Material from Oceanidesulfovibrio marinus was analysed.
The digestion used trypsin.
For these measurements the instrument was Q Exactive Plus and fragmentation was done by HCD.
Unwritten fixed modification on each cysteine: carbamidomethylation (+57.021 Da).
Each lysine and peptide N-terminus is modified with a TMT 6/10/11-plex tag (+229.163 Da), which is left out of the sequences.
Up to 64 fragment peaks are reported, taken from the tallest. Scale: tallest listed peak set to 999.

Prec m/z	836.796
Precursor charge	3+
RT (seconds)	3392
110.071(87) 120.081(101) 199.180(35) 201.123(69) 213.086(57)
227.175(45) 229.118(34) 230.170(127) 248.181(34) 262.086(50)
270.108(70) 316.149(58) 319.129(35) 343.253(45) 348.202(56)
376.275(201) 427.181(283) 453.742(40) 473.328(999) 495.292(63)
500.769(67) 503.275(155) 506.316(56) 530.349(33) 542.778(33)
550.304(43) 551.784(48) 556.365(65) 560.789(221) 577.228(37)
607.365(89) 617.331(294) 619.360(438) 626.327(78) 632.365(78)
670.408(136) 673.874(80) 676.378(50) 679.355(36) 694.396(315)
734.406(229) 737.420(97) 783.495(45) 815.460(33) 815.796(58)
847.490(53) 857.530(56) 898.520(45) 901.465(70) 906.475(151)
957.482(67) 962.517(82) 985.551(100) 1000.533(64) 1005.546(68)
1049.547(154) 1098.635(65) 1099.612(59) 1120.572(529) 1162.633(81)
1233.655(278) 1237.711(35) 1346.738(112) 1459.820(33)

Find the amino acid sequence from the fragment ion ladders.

Precursor m/z 836.796 at 3+ works out to 2507.366 Da neutral mass.

The y ladder begins at 19.018 (water plus a proton) and is read from the C-terminus:
y1 376.275: +357.257 = K(+229.16)
y2 473.328: +97.053 = P
y4 734.406: +261.078 = perhaps C(+57.02) + T, or M(+15.99) + N (order unknown)
y5 847.490: +113.084 = L/I
y6 962.517: +115.027 = D
y7 1049.547: +87.030 = S
y8 1162.633: +113.086 = L/I
From the last y ion to the whole peptide (MH+): 1345.74 = a gap of unknown composition

Here is the b series, read from the N-terminus and starting from a proton (1.007):
b1 343.253: +342.246 = L/I with the terminal +229.16
b2 506.316: +163.063 = Y
b3 607.365: +101.049 = T
b4 694.396: +87.031 = S
b6 906.475: +212.079 = perhaps D + P (order unknown)
b7 1005.546: +99.071 = V
b8 1120.572: +115.026 = D
b9 1233.655: +113.083 = L/I
b10 1346.738: +113.083 = L/I
b11 1459.820: +113.082 = L/I

The steps fix LYTS[212.079 Da]VDLLLSDL[261.078 Da]PK, where a mass stands for residues that they leave open. Each L may be isoleucine.

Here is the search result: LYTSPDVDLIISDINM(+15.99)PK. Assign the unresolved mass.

212.079 = PD (calculated 212.080)
261.078 = NM(+15.99) (calculated 261.078)
Peptide mass: 2507.360 Da (calculated).

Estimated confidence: 99%
Ion assignments: 199.180 (int LI-CO); 201.123 (int IS); 213.086 (int PD); 227.175 (int LI); 229.118 (int DL); 230.170 (cleaved tag); 262.086 (int NM(+15.99)); 316.149 (int ISD); 343.253 (b1); 376.275 (y1); 427.181 (int PDVD); 473.328 (y2); 506.316 (b2); 556.365 (y3-CH4SO); 607.365 (b3); 670.408 (y4-CH4SO); 694.396 (b4); 734.406 (y4); 783.495 (y5-CH4SO); 815.460 (prec-CH4SO³⁺); 815.796 (prec-CH4SO³⁺+i); 847.490 (y5); 898.520 (y6-CH4SO); 906.475 (b6); 962.517 (y6); 985.551 (y7-CH4SO); 1005.546 (b7); 1049.547 (y7); 1098.635 (y8-CH4SO); 1120.572 (b8); 1162.633 (y8); 1233.655 (b9); 1346.738 (b10); 1459.820 (b11)